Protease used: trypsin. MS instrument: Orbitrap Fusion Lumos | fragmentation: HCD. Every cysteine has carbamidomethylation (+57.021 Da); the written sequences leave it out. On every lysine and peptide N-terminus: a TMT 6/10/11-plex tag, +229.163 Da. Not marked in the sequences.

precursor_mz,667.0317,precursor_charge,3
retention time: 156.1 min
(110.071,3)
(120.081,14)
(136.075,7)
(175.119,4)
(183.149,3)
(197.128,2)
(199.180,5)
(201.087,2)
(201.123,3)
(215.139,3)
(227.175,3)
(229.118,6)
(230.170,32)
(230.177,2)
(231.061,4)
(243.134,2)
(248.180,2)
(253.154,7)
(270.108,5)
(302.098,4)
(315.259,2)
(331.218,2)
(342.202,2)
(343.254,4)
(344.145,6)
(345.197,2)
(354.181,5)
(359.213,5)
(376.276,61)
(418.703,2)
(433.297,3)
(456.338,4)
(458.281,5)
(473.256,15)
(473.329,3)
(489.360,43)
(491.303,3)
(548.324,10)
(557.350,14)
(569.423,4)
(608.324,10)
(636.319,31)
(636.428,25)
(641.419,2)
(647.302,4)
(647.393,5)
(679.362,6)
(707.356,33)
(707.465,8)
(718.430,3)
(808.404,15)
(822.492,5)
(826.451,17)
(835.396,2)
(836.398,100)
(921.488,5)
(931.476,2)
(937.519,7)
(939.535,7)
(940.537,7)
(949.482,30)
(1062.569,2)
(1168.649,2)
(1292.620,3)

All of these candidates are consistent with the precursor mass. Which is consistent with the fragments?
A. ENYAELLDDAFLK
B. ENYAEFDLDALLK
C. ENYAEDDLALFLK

Best fit: A

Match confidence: 0.99
Matched peaks:
  376.276 y1
  489.360 y2
  636.428 y3
  707.465 y4
  822.492 y5
  937.519 y6
  359.213 b1
  473.256 b2
  636.319 b3
  707.356 b4
  836.398 b5
  949.482 b6
  1062.569 b7
  1292.620 b9
  931.476 b6-H2O
  331.218 a1
  608.324 a3
  679.362 a4
  808.404 a5
  921.488 a6
  199.180 int(LL-CO)
  201.087 int(AE)
  201.123 int(LD-CO)
  215.139 int(EL-CO)
  227.175 int(LL)
  229.118 int(LD)
  231.061 int(DD)
  243.134 int(EL)
  302.098 int(DDA)
  342.202 int(LLD)
  344.145 int(LDD)
  120.081 F immonium
  136.075 Y immonium
  230.170 cleaved tag
Further peaks fit a co-eluting peptide: DIVPGDIVEIAVGDK, 3+, precursor 666.72. Ions: b2 458.281, y2 491.303, y3 548.324, b3 557.350, y4 647.393, y5 718.430, b6 826.451, b7 939.535